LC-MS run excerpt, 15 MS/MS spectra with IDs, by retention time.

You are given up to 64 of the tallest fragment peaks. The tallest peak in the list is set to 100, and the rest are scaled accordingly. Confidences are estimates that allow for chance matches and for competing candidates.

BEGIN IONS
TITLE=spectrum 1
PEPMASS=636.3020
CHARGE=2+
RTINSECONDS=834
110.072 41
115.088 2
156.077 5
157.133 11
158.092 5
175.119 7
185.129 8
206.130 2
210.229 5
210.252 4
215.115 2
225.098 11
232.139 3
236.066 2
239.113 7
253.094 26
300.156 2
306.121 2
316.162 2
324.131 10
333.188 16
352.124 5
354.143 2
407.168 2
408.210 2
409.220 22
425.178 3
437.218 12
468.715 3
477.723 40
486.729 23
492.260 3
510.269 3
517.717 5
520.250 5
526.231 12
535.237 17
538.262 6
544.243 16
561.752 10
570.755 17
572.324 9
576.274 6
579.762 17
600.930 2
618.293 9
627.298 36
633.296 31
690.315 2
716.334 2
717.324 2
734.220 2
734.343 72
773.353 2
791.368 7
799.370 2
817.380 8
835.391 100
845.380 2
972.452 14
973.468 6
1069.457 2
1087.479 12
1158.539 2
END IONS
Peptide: IADHTTGNETGR
Est. probability: 99%
Other possibilities: nothing close
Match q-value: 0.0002
Measured neutral mass: 1270.589 Da
Peak annotations: y1 +R at 175.119, y2 +G at 232.139, y3 +T at 333.188, y5 +NE at 576.274, y6 +G at 633.296, y7 +T at 734.343, y8 +T at 835.391, y9 +H at 972.452, y9^2+ at 486.729, y10 +D at 1087.479, y10^2+ at 544.243, y11^2+ +A at 579.762, b2 +IA at 185.129, b3 +D at 300.156, b4 +H at 437.218, b5 +T at 538.262, y1-NH3 at 158.092, y2-NH3 at 215.115, y3-NH3 at 316.162, y7-H2O at 716.334, y7-NH3 at 717.324, y8-H2O at 817.380, y9-H2O^2+ at 477.723, y10-H2O^2+ at 535.237, y11-H2O^2+ at 570.755, b5-H2O at 520.250, a2 at 157.133, a4 at 409.220, a5 at 510.269, precursor-H2O^2+ at 627.298, int DH-CO at 225.098, int HT at 239.113, int DH at 253.094, int ADH at 324.131, int DHT at 354.143, int ADHT at 425.178, H immonium at 110.072

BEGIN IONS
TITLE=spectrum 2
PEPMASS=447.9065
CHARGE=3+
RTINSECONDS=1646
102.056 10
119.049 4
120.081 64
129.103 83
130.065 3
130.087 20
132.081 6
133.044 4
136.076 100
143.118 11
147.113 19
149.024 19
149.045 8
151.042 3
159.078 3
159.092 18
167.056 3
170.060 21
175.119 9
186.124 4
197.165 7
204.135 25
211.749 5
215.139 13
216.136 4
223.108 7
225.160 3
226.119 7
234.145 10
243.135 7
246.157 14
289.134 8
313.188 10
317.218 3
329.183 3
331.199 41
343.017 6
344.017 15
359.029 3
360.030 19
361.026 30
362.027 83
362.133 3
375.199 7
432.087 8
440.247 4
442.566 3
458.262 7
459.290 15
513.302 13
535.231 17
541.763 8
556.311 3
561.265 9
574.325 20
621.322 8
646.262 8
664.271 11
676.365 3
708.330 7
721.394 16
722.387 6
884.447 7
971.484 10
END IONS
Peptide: KLESYFDKPSK
Est. probability: 99%
Other possibilities: nothing close
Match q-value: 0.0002
From protein: Uncharacterized protein (CD630_05900, Q189D3)
Protein positions: 1620-1630
Species: Clostridioides difficile
Measured neutral mass: 1340.698 Da
Peak annotations: y1 +K at 147.113, y2 +S at 234.145, y3 +P at 331.199, y4 +K at 459.290, y5 +D at 574.325, y6 +F at 721.394, y7 +Y at 884.447, y8 +S at 971.484, b4 at 458.262, b5 +Y at 621.322, y1-H2O at 129.103, y1-NH3 at 130.087, y2-H2O at 216.136, y3-H2O at 313.188, y5-H2O at 556.311, y9-H2O^2+ at 541.763, b2-NH3 at 225.160, b4-H2O at 440.247, E immonium at 102.056, F immonium at 120.081, Y immonium at 136.076

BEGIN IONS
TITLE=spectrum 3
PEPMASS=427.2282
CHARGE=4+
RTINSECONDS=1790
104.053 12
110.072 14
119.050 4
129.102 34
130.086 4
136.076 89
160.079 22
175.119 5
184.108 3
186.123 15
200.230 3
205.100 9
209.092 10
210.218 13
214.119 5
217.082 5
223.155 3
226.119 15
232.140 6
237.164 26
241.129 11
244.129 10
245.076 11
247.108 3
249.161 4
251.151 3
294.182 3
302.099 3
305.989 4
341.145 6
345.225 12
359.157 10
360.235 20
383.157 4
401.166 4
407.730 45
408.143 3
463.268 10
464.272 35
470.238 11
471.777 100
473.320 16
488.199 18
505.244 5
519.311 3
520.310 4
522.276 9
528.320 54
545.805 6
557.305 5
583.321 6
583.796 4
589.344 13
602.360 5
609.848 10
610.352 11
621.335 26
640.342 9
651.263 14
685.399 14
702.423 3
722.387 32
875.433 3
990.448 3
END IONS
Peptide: DKDEYLTRPDLGRK
Est. probability: 99%
Other possibilities: nothing close
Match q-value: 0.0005
From protein: Ethanolamine ammonia-lyase small subunit (eutC, Q187M6)
Protein positions: 129-142
Species: Clostridioides difficile
Measured neutral mass: 1704.884 Da
Peak annotations: y3 +GRK at 360.235, y4 +L at 473.320, y4^2+ at 237.164, y6 +PD at 685.399, y8^2+ +TR at 471.777, y9^2+ +L at 528.320, y10^2+ +Y at 609.848, b2 +DK at 244.129, b3 +D at 359.157, b4 +E at 488.199, b5 +Y at 651.263, y1-H2O at 129.102, y1-NH3 at 130.086, y8-NH3^2+ at 463.268, y9-H2O^2+ at 519.311, b2-H2O at 226.119, b3-H2O at 341.145, int DE-CO at 217.082, int DE at 245.076, int DEY at 408.143, int TRPD at 470.238, Y immonium at 136.076, y10^2+ isotope at 610.352

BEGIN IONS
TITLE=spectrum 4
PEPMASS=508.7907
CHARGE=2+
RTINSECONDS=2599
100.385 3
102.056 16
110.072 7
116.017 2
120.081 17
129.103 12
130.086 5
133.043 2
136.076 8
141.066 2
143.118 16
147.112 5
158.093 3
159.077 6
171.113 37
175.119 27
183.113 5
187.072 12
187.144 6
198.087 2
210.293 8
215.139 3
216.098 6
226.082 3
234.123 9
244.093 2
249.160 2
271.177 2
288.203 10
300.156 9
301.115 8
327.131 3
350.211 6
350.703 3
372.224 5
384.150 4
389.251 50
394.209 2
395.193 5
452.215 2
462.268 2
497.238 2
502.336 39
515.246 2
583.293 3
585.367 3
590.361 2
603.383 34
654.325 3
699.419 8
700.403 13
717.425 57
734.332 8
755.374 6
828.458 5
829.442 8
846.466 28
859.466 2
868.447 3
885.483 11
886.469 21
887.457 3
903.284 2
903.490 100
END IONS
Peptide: LGENTITIR
Est. probability: 99%
Other possibilities: nothing close
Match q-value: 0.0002
From protein: ABC-type transport system, sugar-family ATP-binding protein (CD630_24560, Q182E3)
Protein positions: 327-335
Species: Clostridioides difficile
Measured neutral mass: 1015.567 Da
Peak annotations: y1 +R at 175.119, y2 +I at 288.203, y3 +T at 389.251, y4 +I at 502.336, y5 +T at 603.383, y6 +N at 717.425, y7 +E at 846.466, y8 +G at 903.490, b2 +LG at 171.113, b3 +E at 300.156, b5 +NT at 515.246, y1-NH3 at 158.093, y2-NH3 at 271.177, y3-NH3 at 372.224, y5-H2O at 585.367, y6-H2O at 699.419, y6-NH3 at 700.403, y6-H2O^2+ at 350.211, y6-NH3^2+ at 350.703, y7-H2O at 828.458, y7-NH3 at 829.442, y8-H2O at 885.483, y8-NH3 at 886.469, b5-H2O at 497.238, a2 at 143.118, int GE-CO at 159.077, int GE at 187.072, int TI-CO at 187.144, int NT-H2O at 198.087, int TI at 215.139, int NT at 216.098, int EN-H2O at 226.082, int EN at 244.093, int GEN at 301.115, E immonium at 102.056

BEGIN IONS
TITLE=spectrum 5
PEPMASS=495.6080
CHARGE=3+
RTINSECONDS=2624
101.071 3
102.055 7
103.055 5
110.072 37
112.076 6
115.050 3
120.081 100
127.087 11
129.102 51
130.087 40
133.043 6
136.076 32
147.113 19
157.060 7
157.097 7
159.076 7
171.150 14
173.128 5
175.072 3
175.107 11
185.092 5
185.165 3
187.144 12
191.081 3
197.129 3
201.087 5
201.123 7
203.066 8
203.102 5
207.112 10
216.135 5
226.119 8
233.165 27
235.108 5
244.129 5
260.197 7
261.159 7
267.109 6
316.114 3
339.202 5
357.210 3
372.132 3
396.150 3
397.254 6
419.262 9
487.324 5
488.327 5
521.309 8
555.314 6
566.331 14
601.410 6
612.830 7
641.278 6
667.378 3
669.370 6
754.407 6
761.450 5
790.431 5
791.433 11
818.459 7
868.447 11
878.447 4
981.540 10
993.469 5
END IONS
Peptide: FLDKLNSTFGSKK
Est. probability: 99%
Other possibilities: nothing close
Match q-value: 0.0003
From protein: Oxidoreductase (CD630_16230, Q186H7)
Protein positions: 396-408
Species: Clostridioides difficile
Measured neutral mass: 1483.802 Da
Peak annotations: y1 +K at 147.113, y4 +GSK at 419.262, y5 +F at 566.331, y6 +T at 667.378, y7 +S at 754.407, y8 +N at 868.447, y9 +L at 981.540, y10^2+ +K at 555.314, y11^2+ +D at 612.830, y12^2+ +L at 669.370, b2 +FL at 261.159, y1-H2O at 129.102, y1-NH3 at 130.087, b4-NH3^2+ at 244.129, a2 at 233.165, int SK at 216.135, int LDK at 357.210, F immonium at 120.081

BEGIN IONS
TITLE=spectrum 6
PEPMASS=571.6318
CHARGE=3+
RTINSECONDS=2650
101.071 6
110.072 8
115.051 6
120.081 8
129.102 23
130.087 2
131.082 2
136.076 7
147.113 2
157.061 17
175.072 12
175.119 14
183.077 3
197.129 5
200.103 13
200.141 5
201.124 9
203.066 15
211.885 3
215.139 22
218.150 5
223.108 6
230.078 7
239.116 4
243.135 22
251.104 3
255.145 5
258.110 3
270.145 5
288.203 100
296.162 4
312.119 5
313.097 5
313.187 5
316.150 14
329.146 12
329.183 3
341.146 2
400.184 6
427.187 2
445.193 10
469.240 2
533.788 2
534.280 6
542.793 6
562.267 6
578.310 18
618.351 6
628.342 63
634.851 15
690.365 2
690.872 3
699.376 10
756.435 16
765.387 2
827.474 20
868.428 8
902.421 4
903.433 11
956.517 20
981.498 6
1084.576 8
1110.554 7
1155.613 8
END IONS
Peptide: SDIEIAQEAKPQDIR
Est. probability: 99%
Other possibilities: nothing close
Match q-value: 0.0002
From protein: Formate--tetrahydrofolate ligase (fhs, Q189R2)
Protein positions: 5-19
Species: Clostridioides difficile
Measured neutral mass: 1711.874 Da
Peak annotations: y1 +R at 175.119, y2 +I at 288.203, y5 +PQD at 628.342, y6 +K at 756.435, y7 +A at 827.474, y8 +E at 956.517, y9 +Q at 1084.576, y9^2+ at 542.793, y10 +A at 1155.613, y10^2+ at 578.310, y11^2+ +I at 634.851, y12^2+ +E at 699.376, b2 +SD at 203.066, b3 +I at 316.150, b4 +E at 445.193, y9-H2O^2+ at 533.788, y12-H2O^2+ at 690.365, b4-H2O at 427.187, a2 at 175.072, int AQ at 200.103, int AK at 200.141, int IE-CO at 215.139, int IE at 243.135, int QE at 258.110, int IAQ at 313.187, int AQE at 329.146, int EAK at 329.183, int PQD at 341.146, int AQEA at 400.184, int KPQD at 469.240, Q immonium at 101.071, y12-H2O^2+ isotope at 690.872

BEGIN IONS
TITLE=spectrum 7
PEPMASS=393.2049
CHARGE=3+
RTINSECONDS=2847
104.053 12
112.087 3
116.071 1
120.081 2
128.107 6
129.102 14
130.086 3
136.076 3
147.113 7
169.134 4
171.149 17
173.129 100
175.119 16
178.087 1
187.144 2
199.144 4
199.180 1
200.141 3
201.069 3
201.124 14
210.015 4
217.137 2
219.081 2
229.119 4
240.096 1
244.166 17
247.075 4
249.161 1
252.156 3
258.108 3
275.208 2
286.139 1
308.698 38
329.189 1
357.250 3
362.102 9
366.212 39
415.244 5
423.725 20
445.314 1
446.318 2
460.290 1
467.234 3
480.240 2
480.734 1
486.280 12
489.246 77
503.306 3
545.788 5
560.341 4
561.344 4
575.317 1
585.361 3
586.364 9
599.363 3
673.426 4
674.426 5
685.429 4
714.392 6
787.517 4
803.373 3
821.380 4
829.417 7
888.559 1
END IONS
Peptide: SLMDDLATRR
Est. probability: 99%
Other possibilities: nothing close
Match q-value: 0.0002
From protein: UDP-N-acetylenolpyruvoylglucosamine reductase (murB, Q180P9)
Protein positions: 205-214
Species: Clostridioides difficile
Measured neutral mass: 1176.593 Da
Peak annotations: y1 +R at 175.119, y4 +ATR at 503.306, y4^2+ at 252.156, y5^2+ +L at 308.698, y6^2+ +D at 366.212, y7^2+ +D at 423.725, y8^2+ +M at 489.246, y9^2+ +L at 545.788, b2 +SL at 201.124, y3-NH3 at 415.244, y4-NH3 at 486.280, y5-NH3 at 599.363, y6-NH3 at 714.392, y7-NH3 at 829.417, y8-H2O^2+ at 480.240, y8-NH3^2+ at 480.734, a2 at 173.129, int MD-CO at 219.081, int DL at 229.119, int MD at 247.075, int MDD at 362.102, M immonium at 104.053, R-NH3 immonium at 112.087

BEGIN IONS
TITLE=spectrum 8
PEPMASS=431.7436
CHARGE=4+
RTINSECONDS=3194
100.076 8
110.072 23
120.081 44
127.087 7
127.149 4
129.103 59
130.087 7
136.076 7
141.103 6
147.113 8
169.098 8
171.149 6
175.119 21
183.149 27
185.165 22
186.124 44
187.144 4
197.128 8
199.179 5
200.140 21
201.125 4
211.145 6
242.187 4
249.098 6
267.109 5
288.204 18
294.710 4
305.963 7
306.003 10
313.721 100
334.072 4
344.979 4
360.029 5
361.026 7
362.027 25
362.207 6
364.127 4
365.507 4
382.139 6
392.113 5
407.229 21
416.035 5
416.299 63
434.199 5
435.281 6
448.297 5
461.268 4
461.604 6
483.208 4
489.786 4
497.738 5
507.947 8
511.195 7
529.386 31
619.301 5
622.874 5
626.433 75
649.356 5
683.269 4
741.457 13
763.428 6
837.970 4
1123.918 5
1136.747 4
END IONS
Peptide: NVEHDFLKDPIKLR
Est. probability: 99%
Other possibilities: nothing close
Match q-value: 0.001
From protein: Cytosol non-specific dipeptidase (pepD, Q189Q4)
Protein positions: 87-100
Species: Clostridioides difficile
Measured neutral mass: 1722.945 Da
Peak annotations: y1 +R at 175.119, y2 +L at 288.204, y3 +K at 416.299, y4 +I at 529.386, y5 +P at 626.433, y5^2+ at 313.721, y6 +D at 741.457, y7^2+ +K at 435.281, y10^2+ +DFL at 622.874, y11^3+ +H at 461.268, y3-NH3^2+ at 200.140, a2 at 186.124, int PI-CO at 183.149, int PI at 211.145, int LK at 242.187, int EH-H2O at 249.098, int EH at 267.109, int EHD-H2O at 364.127, int EHD at 382.139, H immonium at 110.072, F immonium at 120.081, y11^3+ isotope at 461.604

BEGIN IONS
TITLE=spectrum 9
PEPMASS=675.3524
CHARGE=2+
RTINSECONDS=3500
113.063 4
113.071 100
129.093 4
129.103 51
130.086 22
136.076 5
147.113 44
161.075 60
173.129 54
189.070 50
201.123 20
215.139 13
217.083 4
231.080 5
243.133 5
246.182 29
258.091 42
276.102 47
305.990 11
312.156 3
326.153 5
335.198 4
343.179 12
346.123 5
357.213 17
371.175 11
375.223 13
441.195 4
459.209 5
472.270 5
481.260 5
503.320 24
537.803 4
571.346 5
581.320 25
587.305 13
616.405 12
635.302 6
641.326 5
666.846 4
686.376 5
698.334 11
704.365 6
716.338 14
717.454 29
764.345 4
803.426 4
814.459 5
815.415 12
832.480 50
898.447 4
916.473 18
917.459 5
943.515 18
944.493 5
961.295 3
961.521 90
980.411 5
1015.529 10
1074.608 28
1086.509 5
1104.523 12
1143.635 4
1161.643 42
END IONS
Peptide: GMSLEDTLKEVK
Est. probability: 99%
Other possibilities: nothing close
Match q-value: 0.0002
From protein: Glycerol-3-phosphate dehydrogenase [NAD(P)+] (gpsA, Q182W5)
Protein positions: 268-279
Species: Clostridioides difficile
Measured neutral mass: 1348.690 Da
Peak annotations: y1 +K at 147.113, y2 +V at 246.182, y3 +E at 375.223, y4 +K at 503.320, y5 +L at 616.405, y6 +T at 717.454, y7 +D at 832.480, y8 +E at 961.521, y8^2+ at 481.260, y9 +L at 1074.608, y9^2+ at 537.803, y10 +S at 1161.643, y10^2+ at 581.320, b2 +GM at 189.070, b3 +S at 276.102, b10 at 1104.523, y1-H2O at 129.103, y1-NH3 at 130.086, y3-H2O at 357.213, y8-H2O at 943.515, y8-NH3 at 944.493, y10-H2O at 1143.635, b3-H2O at 258.091, b4-H2O at 371.175, b10-H2O at 1086.509, a2 at 161.075, precursor-NH3^2+ at 666.846, int SL-CO at 173.129, int SL at 201.123, int TL at 215.139, int DT at 217.083, int LE at 243.133, int EDT at 346.123, int LEDT at 459.209

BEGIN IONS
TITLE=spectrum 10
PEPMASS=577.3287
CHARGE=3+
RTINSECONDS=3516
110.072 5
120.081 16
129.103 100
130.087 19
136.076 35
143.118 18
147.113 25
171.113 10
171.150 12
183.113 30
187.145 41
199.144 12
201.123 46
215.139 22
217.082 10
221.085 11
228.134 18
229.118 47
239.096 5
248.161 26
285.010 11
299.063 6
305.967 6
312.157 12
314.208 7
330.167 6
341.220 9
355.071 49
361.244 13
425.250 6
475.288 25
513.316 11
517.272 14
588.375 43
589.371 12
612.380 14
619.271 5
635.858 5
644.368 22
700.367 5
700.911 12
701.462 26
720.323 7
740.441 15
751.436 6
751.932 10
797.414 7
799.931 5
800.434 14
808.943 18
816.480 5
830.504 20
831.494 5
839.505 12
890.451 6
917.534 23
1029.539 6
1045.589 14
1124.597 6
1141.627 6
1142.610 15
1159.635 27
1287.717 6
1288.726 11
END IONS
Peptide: IDTIKNQSEILNLTK
Est. probability: 99%
Other possibilities: nothing close
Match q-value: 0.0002
From protein: ATP/GTP-binding protein (CD630_21540, Q185U1)
Protein positions: 129-143
Species: Clostridioides difficile
Measured neutral mass: 1728.964 Da
Peak annotations: y1 +K at 147.113, y2 +T at 248.161, y3 +L at 361.244, y4 +N at 475.288, y5 +L at 588.375, y6 +I at 701.462, y7 +E at 830.504, y8 +S at 917.534, y9 +Q at 1045.589, y10 +N at 1159.635, y11 +K at 1287.717, y11^2+ at 644.368, y12^2+ +I at 700.911, y13^2+ +T at 751.436, y14^2+ +D at 808.943, b2 +ID at 229.118, b3 +T at 330.167, b10 at 1142.610, y1-H2O at 129.103, y1-NH3 at 130.087, y10-H2O at 1141.627, y11-NH3^2+ at 635.858, y14-NH3^2+ at 800.434, b3-H2O at 312.157, b10-H2O at 1124.597, a2 at 201.123, int TI-CO at 187.145, int TI at 215.139, int DT at 217.082, int LN at 228.134, int ILN at 341.220, y13^2+ isotope at 751.932

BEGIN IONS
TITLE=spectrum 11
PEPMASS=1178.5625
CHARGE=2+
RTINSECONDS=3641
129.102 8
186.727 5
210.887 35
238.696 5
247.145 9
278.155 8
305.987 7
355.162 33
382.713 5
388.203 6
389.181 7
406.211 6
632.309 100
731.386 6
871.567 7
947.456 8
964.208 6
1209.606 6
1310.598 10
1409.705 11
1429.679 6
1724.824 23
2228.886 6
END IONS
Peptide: VFITSQNHGYYVSEVPEQMK
Est. probability: 90%
Other possibilities: nothing close
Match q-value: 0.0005
From protein: Carbamoyl phosphate synthase small chain (carA, Q181J1)
Protein positions: 281-300
Species: Clostridioides difficile
Measured neutral mass: 2355.110 Da
Peak annotations: y2 +MK at 278.155, y3 +Q at 406.211, y5 +PE at 632.309, y6 +V at 731.386, y8 +SE at 947.456, y10 +YV at 1209.606, y12 +GY at 1429.679, b2 +VF at 247.145, b11 at 1310.598, b12 +V at 1409.705, b15 +SEV at 1724.824, y1-H2O at 129.102, y3-H2O at 388.203, y3-NH3 at 389.181, int PEQ at 355.162

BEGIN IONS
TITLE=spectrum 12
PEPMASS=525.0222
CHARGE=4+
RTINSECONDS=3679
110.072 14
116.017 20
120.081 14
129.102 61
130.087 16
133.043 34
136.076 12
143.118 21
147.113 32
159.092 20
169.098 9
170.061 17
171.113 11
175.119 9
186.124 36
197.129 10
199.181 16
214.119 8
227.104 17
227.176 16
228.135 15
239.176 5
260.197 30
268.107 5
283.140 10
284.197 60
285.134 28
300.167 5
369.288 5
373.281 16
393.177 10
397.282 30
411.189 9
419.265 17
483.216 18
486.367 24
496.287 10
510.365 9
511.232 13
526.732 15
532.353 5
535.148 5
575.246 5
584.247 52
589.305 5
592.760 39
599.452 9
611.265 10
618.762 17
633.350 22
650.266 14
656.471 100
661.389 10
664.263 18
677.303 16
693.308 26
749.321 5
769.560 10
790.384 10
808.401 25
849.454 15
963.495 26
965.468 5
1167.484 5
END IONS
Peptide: FHPEPSIINVNGMEIGSKK
Est. probability: 90%
Other possibilities: nothing close
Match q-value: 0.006
From protein: 3-deoxy-D-arabino-heptulosonate 7-phosphate synthase (aroF1, Q187E1)
Protein positions: 76-94
Species: Clostridioides difficile
Measured neutral mass: 2096.060 Da
Peak annotations: y1 +K at 147.113, y4 +GSK at 419.265, y5 +I at 532.353, y6 +E at 661.389, y8 +GM at 849.454, y9 +N at 963.495, b2 +FH at 285.134, b4 +PE at 511.232, b7 +PSI at 808.401, y1-H2O at 129.102, y1-NH3 at 130.087, b6-H2O at 677.303, b7-H2O at 790.384, int PEPS at 411.189, H immonium at 110.072, F immonium at 120.081
Looks chimeric with: KGNPVHC[Carbamidomethyl]GDSDC[Carbamidomethyl]IGILIIK (4+), giving b2 at 186.124, y2 at 260.197, b3 at 300.167, y3 at 373.281, y4 at 486.367, b5 at 496.287, y5 at 599.452, b6 at 633.350, y6 at 656.471, y7 at 769.560, b11 at 1167.484

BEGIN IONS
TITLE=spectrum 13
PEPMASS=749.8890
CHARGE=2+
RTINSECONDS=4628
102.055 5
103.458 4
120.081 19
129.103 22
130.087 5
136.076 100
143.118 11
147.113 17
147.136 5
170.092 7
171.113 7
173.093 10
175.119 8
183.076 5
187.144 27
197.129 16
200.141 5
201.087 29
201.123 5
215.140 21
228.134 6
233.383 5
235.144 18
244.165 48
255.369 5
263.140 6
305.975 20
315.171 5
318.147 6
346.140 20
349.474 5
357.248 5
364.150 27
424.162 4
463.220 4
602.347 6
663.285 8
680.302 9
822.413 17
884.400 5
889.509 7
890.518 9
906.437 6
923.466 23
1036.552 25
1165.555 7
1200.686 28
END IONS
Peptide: EAYVLTGYMNIPK
Est. probability: 90%
Other possibilities: nothing close
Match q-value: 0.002
Measured neutral mass: 1497.763 Da
Peak annotations: y1 +K at 147.113, y2 +P at 244.165, y3 +I at 357.248, y7 at 822.413, y8 +T at 923.466, y9 +L at 1036.552, b2 +EA at 201.087, b3 +Y at 364.150, b4 +V at 463.220, y1-H2O at 129.103, y1-NH3 at 130.087, y8-NH3 at 906.437, b2-H2O at 183.076, b3-H2O at 346.140, a1 at 102.055, a2 at 173.093, int LT-CO at 187.144, int LT-H2O at 197.129, int NI-CO at 200.141, int LT at 215.140, int NI at 228.134, int YV-CO at 235.144, int YV at 263.140, Y immonium at 136.076

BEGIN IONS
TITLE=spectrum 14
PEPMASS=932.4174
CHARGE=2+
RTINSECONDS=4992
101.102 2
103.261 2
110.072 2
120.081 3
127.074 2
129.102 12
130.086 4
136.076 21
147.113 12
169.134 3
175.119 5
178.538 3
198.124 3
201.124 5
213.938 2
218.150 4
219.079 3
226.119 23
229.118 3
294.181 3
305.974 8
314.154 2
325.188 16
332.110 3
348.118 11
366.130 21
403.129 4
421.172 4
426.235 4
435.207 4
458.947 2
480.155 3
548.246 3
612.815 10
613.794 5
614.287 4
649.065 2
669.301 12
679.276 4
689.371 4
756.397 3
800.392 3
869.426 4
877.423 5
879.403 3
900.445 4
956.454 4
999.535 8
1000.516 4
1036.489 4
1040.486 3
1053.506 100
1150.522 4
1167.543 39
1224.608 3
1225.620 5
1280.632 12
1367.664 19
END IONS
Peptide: YSDMSLNPSSLSFMER
Est. probability: 99%
Other possibilities: nothing close
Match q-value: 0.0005
From protein: Aminotransferase (CD630_25150, Q182K1)
Protein positions: 365-380
Species: Clostridioides difficile
Measured neutral mass: 1862.820 Da
Peak annotations: y1 +R at 175.119, y3 +ME at 435.207, y5 +SF at 669.301, y7 +SL at 869.426, y8 +S at 956.454, y9 +P at 1053.506, y10 +N at 1167.543, y11 +L at 1280.632, y12 +S at 1367.664, b3 +YSD at 366.130, y9-NH3 at 1036.489, y10-NH3 at 1150.522, b3-H2O at 348.118, b6-H2O at 679.276, int SL at 201.124, int MS at 219.079, int LNP at 325.188, F immonium at 120.081, Y immonium at 136.076

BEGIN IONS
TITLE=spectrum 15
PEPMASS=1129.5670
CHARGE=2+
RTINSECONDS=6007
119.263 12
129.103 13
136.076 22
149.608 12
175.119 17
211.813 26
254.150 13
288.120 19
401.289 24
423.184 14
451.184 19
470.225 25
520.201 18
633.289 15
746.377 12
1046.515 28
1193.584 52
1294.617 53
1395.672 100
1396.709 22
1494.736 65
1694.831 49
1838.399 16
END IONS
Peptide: ATDYLSIVTTFNEEASDIIR
Est. probability: 99%
Other possibilities: nothing close
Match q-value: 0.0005
From protein: DNA helicase, UvrD/REP type (CD630_13300, Q18BJ7)
Protein positions: 566-585
Species: Clostridioides difficile
Measured neutral mass: 2257.119 Da
Peak annotations: y1 +R at 175.119, y3 +II at 401.289, y9 at 1046.515, y10 +F at 1193.584, y11 +T at 1294.617, y12 +T at 1395.672, y13 +V at 1494.736, y15 +SI at 1694.831, b3 +ATD at 288.120, b4 +Y at 451.184, b6-H2O at 633.289, b7-H2O at 746.377, int FNEE at 520.201, Y immonium at 136.076

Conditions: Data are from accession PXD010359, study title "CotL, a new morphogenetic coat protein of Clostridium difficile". Organism(s): Clostridioides difficile 630. Sample details: strain: 630; material: spores; extract: total spore proteins, urea 8 M. Proteins were subjected to digestion with trypsin. Mass spectrometer: Q Exactive HF. Fragmentation method: HCD.